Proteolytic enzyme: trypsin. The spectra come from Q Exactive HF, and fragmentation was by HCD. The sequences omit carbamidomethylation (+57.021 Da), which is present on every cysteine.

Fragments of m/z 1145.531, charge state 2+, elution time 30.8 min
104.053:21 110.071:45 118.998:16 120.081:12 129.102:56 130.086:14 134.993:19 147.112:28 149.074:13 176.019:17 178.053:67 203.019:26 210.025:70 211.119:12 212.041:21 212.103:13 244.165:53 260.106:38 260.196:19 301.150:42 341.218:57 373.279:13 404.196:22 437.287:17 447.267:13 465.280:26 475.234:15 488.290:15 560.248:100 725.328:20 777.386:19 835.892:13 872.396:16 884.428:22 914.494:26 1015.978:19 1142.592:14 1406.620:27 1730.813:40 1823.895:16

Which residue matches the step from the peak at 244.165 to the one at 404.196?
The separation is 160.031, consistent with cysteine (C) with carbamidomethylation at residue mass 160.031.

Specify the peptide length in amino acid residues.
The peptide is 19 residues long.

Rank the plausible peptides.
MQKGDPQVYEELFSYACPK, very high, 99%

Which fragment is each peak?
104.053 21 imm M
110.071 45 ?
118.998 16 ?
120.081 12 imm F
129.102 56 y1-H2O
130.086 14 y1-NH3
134.993 19 ?
147.112 28 y1
149.074 13 ?
176.019 17 ?
178.053 67 ?
203.019 26 ?
210.025 70 ?
211.119 12 ?
212.041 21 ?
212.103 13 ?
244.165 53 y2
260.106 38 b2
260.196 19 ?
301.150 42 internal KGD
341.218 57 ?
373.279 13 ?
404.196 22 y3
437.287 17 ?
447.267 13 ?
465.280 26 ?
475.234 15 y4
488.290 15 ?
560.248 100 b5
725.328 20 y6
777.386 19 ?
835.892 13 ?
872.396 16 y7
884.428 22 b8
914.494 26 ?
1015.978 19 y17 2+
1142.592 14 ?
1406.620 27 y11
1730.813 40 y14
1823.895 16 ?

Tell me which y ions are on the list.
y1, y2, y3, y4, y6, y7, y11, y14 and y17.

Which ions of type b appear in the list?
b2, b5 and b8.